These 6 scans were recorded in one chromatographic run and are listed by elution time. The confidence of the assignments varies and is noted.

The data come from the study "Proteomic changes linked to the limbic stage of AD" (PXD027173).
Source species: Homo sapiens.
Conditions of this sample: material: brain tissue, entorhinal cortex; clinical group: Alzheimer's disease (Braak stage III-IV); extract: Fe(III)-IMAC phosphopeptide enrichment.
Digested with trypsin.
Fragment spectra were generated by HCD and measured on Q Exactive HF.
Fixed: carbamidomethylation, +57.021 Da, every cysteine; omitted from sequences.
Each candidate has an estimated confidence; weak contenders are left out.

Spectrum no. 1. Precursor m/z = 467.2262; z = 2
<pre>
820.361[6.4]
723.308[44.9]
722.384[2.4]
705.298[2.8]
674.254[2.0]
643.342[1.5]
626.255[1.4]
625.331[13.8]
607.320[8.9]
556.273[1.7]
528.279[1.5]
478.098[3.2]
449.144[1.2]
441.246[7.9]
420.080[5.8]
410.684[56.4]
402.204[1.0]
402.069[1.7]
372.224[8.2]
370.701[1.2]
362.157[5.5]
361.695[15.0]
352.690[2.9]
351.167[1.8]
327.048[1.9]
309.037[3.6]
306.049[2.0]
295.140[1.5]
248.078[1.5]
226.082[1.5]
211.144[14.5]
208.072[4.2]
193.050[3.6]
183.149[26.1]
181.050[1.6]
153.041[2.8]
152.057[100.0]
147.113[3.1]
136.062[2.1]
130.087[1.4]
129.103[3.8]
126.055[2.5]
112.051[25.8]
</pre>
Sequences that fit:
  LPPSS(+79.97)PQK	fairly high
Fragment annotation:
<pre>
820.361[6.4] = y7
723.308[44.9] = y6
722.384[2.4] = y7-H3PO4
705.298[2.8] = y6-H2O
674.254[2.0] = PPSS(+79.97)PQ internal
643.342[1.5] = ?
626.255[1.4] = y5
625.331[13.8] = y6-H3PO4
607.320[8.9] = ?
556.273[1.7] = ?
528.279[1.5] = y5-H3PO4
478.098[3.2] = ?
449.144[1.2] = PPSS(+79.97) internal
441.246[7.9] = y4-H3PO4
420.080[5.8] = ?
410.684[56.4] = y7 2+
402.204[1.0] = ?
402.069[1.7] = ?
372.224[8.2] = y3
370.701[1.2] = ?
362.157[5.5] = y6 2+
361.695[15.0] = y7-H3PO4 2+
352.690[2.9] = ?
351.167[1.8] = ?
327.048[1.9] = ?
309.037[3.6] = ?
306.049[2.0] = ?
295.140[1.5] = ?
248.078[1.5] = ?
226.082[1.5] = ?
211.144[14.5] = b2
208.072[4.2] = ?
193.050[3.6] = ?
183.149[26.1] = a2
181.050[1.6] = ?
153.041[2.8] = ?
152.057[100.0] = ?
147.113[3.1] = y1
136.062[2.1] = ?
130.087[1.4] = y1-NH3
129.103[3.8] = y1-H2O
126.055[2.5] = ?
112.051[25.8] = ?
</pre>

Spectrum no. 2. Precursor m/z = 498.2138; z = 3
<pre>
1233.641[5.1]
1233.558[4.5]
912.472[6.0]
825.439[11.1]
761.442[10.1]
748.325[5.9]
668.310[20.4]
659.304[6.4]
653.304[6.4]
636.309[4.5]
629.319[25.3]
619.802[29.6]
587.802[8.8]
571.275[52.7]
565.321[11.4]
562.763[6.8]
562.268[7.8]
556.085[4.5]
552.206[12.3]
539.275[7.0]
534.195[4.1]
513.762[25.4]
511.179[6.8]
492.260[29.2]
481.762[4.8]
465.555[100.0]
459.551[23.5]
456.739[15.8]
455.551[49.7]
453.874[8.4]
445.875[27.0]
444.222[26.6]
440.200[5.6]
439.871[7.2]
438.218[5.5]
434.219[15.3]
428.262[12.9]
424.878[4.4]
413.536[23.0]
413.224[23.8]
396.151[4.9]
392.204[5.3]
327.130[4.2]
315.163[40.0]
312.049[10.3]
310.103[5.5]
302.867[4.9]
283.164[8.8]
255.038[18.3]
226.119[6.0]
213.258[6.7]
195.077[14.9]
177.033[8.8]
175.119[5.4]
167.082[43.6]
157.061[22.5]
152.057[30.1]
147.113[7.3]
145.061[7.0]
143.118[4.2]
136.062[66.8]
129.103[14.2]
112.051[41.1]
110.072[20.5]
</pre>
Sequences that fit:
  SS(+79.97)PDNSPVHGM(+15.99)LR	low
  S(+79.97)SPDNSPVHGM(+15.99)LR	low
Fragment annotation for the leading candidate:
<pre>
1233.641[5.1] = ?
1233.558[4.5] = ?
912.472[6.0] = y8
825.439[11.1] = y7
761.442[10.1] = y7-CH4SO
748.325[5.9] = ?
668.310[20.4] = ?
659.304[6.4] = ?
653.304[6.4] = ?
636.309[4.5] = ?
629.319[25.3] = y5
619.802[29.6] = y11 2+
587.802[8.8] = y11-CH4SO 2+
571.275[52.7] = y10 2+
565.321[11.4] = y5-CH4SO
562.763[6.8] = y10-NH3 2+
562.268[7.8] = y10-H2O 2+
556.085[4.5] = ?
552.206[12.3] = ?
539.275[7.0] = y10-CH4SO 2+
534.195[4.1] = ?
513.762[25.4] = y9 2+
511.179[6.8] = ?
492.260[29.2] = y4
481.762[4.8] = y9-CH4SO 2+
465.555[100.0] = precursor-H3PO4 3+
459.551[23.5] = ?
456.739[15.8] = y8 2+
455.551[49.7] = ?
453.874[8.4] = ?
445.875[27.0] = ?
444.222[26.6] = ?
440.200[5.6] = ?
439.871[7.2] = ?
438.218[5.5] = ?
434.219[15.3] = ?
428.262[12.9] = y4-CH4SO
424.878[4.4] = ?
413.536[23.0] = y11 3+
413.224[23.8] = y7 2+
396.151[4.9] = ?
392.204[5.3] = ?
327.130[4.2] = PDN internal
315.163[40.0] = y5 2+
312.049[10.3] = ?
310.103[5.5] = ?
302.867[4.9] = ?
283.164[8.8] = y5-CH4SO 2+
255.038[18.3] = b2
226.119[6.0] = ?
213.258[6.7] = ?
195.077[14.9] = ?
177.033[8.8] = ?
175.119[5.4] = y1
167.082[43.6] = ?
157.061[22.5] = b2-H3PO4
152.057[30.1] = ?
147.113[7.3] = ?
145.061[7.0] = ?
143.118[4.2] = ?
136.062[66.8] = ?
129.103[14.2] = ?
112.051[41.1] = ?
110.072[20.5] = immonium H
</pre>

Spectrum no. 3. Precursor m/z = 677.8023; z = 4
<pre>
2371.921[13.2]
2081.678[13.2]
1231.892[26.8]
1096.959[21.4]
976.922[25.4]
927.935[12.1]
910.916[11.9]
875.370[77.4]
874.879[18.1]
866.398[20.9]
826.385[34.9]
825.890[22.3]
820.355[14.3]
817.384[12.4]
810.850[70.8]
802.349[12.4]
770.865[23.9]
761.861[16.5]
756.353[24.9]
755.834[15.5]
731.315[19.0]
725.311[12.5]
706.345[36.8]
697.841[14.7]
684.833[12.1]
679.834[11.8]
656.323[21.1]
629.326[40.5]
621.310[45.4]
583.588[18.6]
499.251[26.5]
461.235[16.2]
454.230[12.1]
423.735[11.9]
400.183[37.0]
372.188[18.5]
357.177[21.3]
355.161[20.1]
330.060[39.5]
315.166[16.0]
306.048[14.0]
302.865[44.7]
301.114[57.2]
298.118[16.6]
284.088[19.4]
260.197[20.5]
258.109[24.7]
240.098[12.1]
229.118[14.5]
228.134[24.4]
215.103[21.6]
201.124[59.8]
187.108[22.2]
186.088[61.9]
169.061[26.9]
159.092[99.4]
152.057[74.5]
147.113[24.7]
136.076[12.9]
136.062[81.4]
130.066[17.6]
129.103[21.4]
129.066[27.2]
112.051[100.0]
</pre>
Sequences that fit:
  GQDVVQEWQETS(+79.97)PTREEPAGEQK	fairly high
  GQDVVQEWQET(+79.97)SPTREEPAGEQK	very low
Fragment annotation for the leading candidate:
<pre>
2371.921[13.2] = ?
2081.678[13.2] = ?
1231.892[26.8] = ?
1096.959[21.4] = y18-NH3 2+
976.922[25.4] = y16 2+
927.935[12.1] = y16-H3PO4 2+
910.916[11.9] = ?
875.370[77.4] = y15-NH3 2+
874.879[18.1] = y15-H2O 2+
866.398[20.9] = ?
826.385[34.9] = ?
825.890[22.3] = ?
820.355[14.3] = ?
817.384[12.4] = ?
810.850[70.8] = y14-H2O 2+
802.349[12.4] = ?
770.865[23.9] = y14-H3PO4 2+
761.861[16.5] = ?
756.353[24.9] = b7
755.834[15.5] = ?
731.315[19.0] = ?
725.311[12.5] = ?
706.345[36.8] = y13-H3PO4 2+
697.841[14.7] = ?
684.833[12.1] = ?
679.834[11.8] = ?
656.323[21.1] = ?
629.326[40.5] = y6
621.310[45.4] = y11 2+
583.588[18.6] = ?
499.251[26.5] = b5
461.235[16.2] = y4
454.230[12.1] = ?
423.735[11.9] = ?
400.183[37.0] = b4
372.188[18.5] = a4
357.177[21.3] = VQE internal
355.161[20.1] = EPAG internal
330.060[39.5] = ?
315.166[16.0] = y6 2+
306.048[14.0] = ?
302.865[44.7] = ?
301.114[57.2] = b3
298.118[16.6] = ?
284.088[19.4] = b3-NH3
260.197[20.5] = ?
258.109[24.7] = QE internal
240.098[12.1] = QE-H2O internal
229.118[14.5] = ?
228.134[24.4] = VQ internal
215.103[21.6] = DV internal
201.124[59.8] = ?
187.108[22.2] = DV-CO internal
186.088[61.9] = b2
169.061[26.9] = b2-NH3
159.092[99.4] = immonium W
152.057[74.5] = ?
147.113[24.7] = y1
136.076[12.9] = ?
136.062[81.4] = ?
130.066[17.6] = ?
129.103[21.4] = y1-H2O
129.066[27.2] = AG internal
112.051[100.0] = ?
</pre>

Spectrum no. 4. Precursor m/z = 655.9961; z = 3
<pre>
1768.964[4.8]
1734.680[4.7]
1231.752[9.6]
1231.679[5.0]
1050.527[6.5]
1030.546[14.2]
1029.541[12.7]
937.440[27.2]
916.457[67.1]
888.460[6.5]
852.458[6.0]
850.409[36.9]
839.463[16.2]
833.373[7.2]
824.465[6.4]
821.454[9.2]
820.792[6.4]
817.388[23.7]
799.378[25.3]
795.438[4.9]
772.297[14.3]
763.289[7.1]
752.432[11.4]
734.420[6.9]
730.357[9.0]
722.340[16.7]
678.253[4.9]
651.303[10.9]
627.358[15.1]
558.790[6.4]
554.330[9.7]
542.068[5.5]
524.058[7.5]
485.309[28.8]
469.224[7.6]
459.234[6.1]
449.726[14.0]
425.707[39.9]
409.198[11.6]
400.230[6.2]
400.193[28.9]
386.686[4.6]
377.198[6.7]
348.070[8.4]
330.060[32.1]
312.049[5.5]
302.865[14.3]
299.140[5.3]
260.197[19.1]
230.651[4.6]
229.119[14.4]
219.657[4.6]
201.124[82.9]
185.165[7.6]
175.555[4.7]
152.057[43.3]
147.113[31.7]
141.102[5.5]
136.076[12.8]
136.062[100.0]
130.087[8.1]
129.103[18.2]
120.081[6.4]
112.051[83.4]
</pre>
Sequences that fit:
  M(+15.99)ERPSISVISPTS(+79.97)PGALK	fairly high
Fragment annotation:
<pre>
1768.964[4.8] = ?
1734.680[4.7] = ?
1231.752[9.6] = ?
1231.679[5.0] = ?
1050.527[6.5] = y10
1030.546[14.2] = b9 iso1
1029.541[12.7] = b9
937.440[27.2] = y9
916.457[67.1] = b8
888.460[6.5] = a8
852.458[6.0] = b8-CH4SO
850.409[36.9] = y8
839.463[16.2] = y9-H3PO4
833.373[7.2] = ?
824.465[6.4] = ?
821.454[9.2] = ?
820.792[6.4] = ?
817.388[23.7] = b7
799.378[25.3] = b7-H2O
795.438[4.9] = ?
772.297[14.3] = ?
763.289[7.1] = ?
752.432[11.4] = y8-H3PO4
734.420[6.9] = ?
730.357[9.0] = b6
722.340[16.7] = ?
678.253[4.9] = ?
651.303[10.9] = ?
627.358[15.1] = ?
558.790[6.4] = b10 2+
554.330[9.7] = y6-H3PO4
542.068[5.5] = ?
524.058[7.5] = ?
485.309[28.8] = y5
469.224[7.6] = y9 2+
459.234[6.1] = ?
449.726[14.0] = b8-H2O 2+
425.707[39.9] = y8 2+
409.198[11.6] = b7 2+
400.230[6.2] = ?
400.193[28.9] = b7-H2O 2+
386.686[4.6] = ?
377.198[6.7] = ?
348.070[8.4] = ?
330.060[32.1] = ?
312.049[5.5] = ?
302.865[14.3] = ?
299.140[5.3] = ?
260.197[19.1] = y2
230.651[4.6] = ?
229.119[14.4] = ?
219.657[4.6] = ?
201.124[82.9] = SI internal
185.165[7.6] = ?
175.555[4.7] = ?
152.057[43.3] = ?
147.113[31.7] = y1
141.102[5.5] = ?
136.076[12.8] = ?
136.062[100.0] = ?
130.087[8.1] = y1-NH3
129.103[18.2] = y1-H2O
120.081[6.4] = ?
112.051[83.4] = ?
</pre>

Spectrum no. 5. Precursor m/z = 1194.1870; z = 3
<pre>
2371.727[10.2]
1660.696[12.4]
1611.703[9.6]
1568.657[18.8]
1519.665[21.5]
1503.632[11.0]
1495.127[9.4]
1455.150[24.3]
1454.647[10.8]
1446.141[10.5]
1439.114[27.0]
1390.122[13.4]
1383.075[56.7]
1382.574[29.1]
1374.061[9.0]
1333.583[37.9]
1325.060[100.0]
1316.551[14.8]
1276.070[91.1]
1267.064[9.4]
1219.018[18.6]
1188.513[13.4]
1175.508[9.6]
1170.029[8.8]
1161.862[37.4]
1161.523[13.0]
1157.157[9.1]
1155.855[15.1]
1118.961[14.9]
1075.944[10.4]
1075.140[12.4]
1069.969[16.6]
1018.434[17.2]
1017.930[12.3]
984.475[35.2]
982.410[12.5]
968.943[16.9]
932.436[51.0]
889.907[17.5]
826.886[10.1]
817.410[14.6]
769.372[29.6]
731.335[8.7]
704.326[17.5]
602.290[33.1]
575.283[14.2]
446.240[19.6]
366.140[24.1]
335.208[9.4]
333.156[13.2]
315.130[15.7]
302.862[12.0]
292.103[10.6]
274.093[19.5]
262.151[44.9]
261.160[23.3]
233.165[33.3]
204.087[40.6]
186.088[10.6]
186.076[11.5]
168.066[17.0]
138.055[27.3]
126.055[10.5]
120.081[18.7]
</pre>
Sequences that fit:
  LFGQEELDPDSLSDASGS(+79.97)DGGRGPEPGVEPQDSR	fairly high
  LFGQEELDPDSLSDAS(+79.97)GSDGGRGPEPGVEPQDSR	very low
Fragment annotation for the leading candidate:
<pre>
2371.727[10.2] = ?
1660.696[12.4] = y32 2+
1611.703[9.6] = y32-H3PO4 2+
1568.657[18.8] = ?
1519.665[21.5] = ?
1503.632[11.0] = y29 2+
1495.127[9.4] = y29-NH3 2+
1455.150[24.3] = y29-H3PO4 2+ iso1
1454.647[10.8] = y29-H3PO4 2+
1446.141[10.5] = ?
1439.114[27.0] = y28 2+
1390.122[13.4] = y28-H3PO4 2+
1383.075[56.7] = y27 2+ iso1
1382.574[29.1] = y27 2+
1374.061[9.0] = y27-NH3 2+
1333.583[37.9] = y27-H3PO4 2+
1325.060[100.0] = y26 2+
1316.551[14.8] = y26-NH3 2+
1276.070[91.1] = y26-H3PO4 2+
1267.064[9.4] = ?
1219.018[18.6] = y24 2+
1188.513[13.4] = precursor-NH3 3+
1175.508[9.6] = y23 2+
1170.029[8.8] = y24-H3PO4 2+
1161.862[37.4] = precursor-H3PO4 3+ iso1
1161.523[13.0] = precursor-H3PO4 3+
1157.157[9.1] = ?
1155.855[15.1] = ?
1118.961[14.9] = y22 2+
1075.944[10.4] = ?
1075.140[12.4] = ?
1069.969[16.6] = y22-H3PO4 2+
1018.434[17.2] = y20 2+ iso1
1017.930[12.3] = y20 2+
984.475[35.2] = y9
982.410[12.5] = y19 2+
968.943[16.9] = y20-H3PO4 2+
932.436[51.0] = b8
889.907[17.5] = y18-H3PO4 2+
826.886[10.1] = y16 2+
817.410[14.6] = b7
769.372[29.6] = y15 2+
731.335[8.7] = y6
704.326[17.5] = b6
602.290[33.1] = y5
575.283[14.2] = b5
446.240[19.6] = b4
366.140[24.1] = ?
335.208[9.4] = ?
333.156[13.2] = FGQ internal
315.130[15.7] = GQE internal
302.862[12.0] = ?
292.103[10.6] = ?
274.093[19.5] = ?
262.151[44.9] = y2
261.160[23.3] = b2
233.165[33.3] = a2
204.087[40.6] = ?
186.088[10.6] = GQ internal
186.076[11.5] = ?
168.066[17.0] = ?
138.055[27.3] = ?
126.055[10.5] = ?
120.081[18.7] = immonium F
</pre>

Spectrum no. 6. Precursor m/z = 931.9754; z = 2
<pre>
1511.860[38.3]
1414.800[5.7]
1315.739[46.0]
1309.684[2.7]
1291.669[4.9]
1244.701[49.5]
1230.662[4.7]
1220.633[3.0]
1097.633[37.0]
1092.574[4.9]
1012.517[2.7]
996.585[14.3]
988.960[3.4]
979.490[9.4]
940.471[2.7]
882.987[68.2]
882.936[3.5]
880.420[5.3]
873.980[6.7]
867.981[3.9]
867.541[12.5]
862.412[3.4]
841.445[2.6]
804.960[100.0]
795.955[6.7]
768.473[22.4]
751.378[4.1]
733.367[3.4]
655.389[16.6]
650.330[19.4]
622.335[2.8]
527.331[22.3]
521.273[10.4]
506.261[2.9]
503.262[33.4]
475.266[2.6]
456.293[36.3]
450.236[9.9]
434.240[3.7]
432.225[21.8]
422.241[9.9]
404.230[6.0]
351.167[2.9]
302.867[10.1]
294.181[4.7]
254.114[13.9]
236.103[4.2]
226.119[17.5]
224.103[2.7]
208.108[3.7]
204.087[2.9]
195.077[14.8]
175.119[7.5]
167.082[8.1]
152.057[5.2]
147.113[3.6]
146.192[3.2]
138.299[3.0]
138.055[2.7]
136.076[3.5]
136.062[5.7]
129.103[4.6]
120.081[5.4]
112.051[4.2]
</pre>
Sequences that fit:
  S(+79.97)SPPVAFTEVLQAPAIR	low
  SS(+79.97)PPVAFTEVLQAPAIR	low
Fragment annotation for the leading candidate:
<pre>
1511.860[38.3] = y14
1414.800[5.7] = y13
1315.739[46.0] = y12
1309.684[2.7] = b13-H3PO4
1291.669[4.9] = ?
1244.701[49.5] = y11
1230.662[4.7] = ?
1220.633[3.0] = ?
1097.633[37.0] = y10
1092.574[4.9] = ?
1012.517[2.7] = ?
996.585[14.3] = y9
988.960[3.4] = ?
979.490[9.4] = ?
940.471[2.7] = ?
882.987[68.2] = precursor-H3PO4 2+
882.936[3.5] = ?
880.420[5.3] = ?
873.980[6.7] = ?
867.981[3.9] = ?
867.541[12.5] = y8
862.412[3.4] = ?
841.445[2.6] = ?
804.960[100.0] = y15 2+
795.955[6.7] = y15-H2O 2+
768.473[22.4] = y7
751.378[4.1] = ?
733.367[3.4] = ?
655.389[16.6] = y6
650.330[19.4] = ?
622.335[2.8] = ?
527.331[22.3] = y5
521.273[10.4] = b6-H3PO4
506.261[2.9] = ?
503.262[33.4] = ?
475.266[2.6] = ?
456.293[36.3] = y4
450.236[9.9] = b5-H3PO4
434.240[3.7] = ?
432.225[21.8] = ?
422.241[9.9] = ?
404.230[6.0] = ?
351.167[2.9] = b4-H3PO4
302.867[10.1] = ?
294.181[4.7] = PPV internal
254.114[13.9] = b3-H3PO4
236.103[4.2] = ?
226.119[17.5] = ?
224.103[2.7] = ?
208.108[3.7] = ?
204.087[2.9] = ?
195.077[14.8] = ?
175.119[7.5] = y1
167.082[8.1] = ?
152.057[5.2] = ?
147.113[3.6] = ?
146.192[3.2] = ?
138.299[3.0] = ?
138.055[2.7] = ?
136.076[3.5] = ?
136.062[5.7] = ?
129.103[4.6] = ?
120.081[5.4] = immonium F
112.051[4.2] = ?
</pre>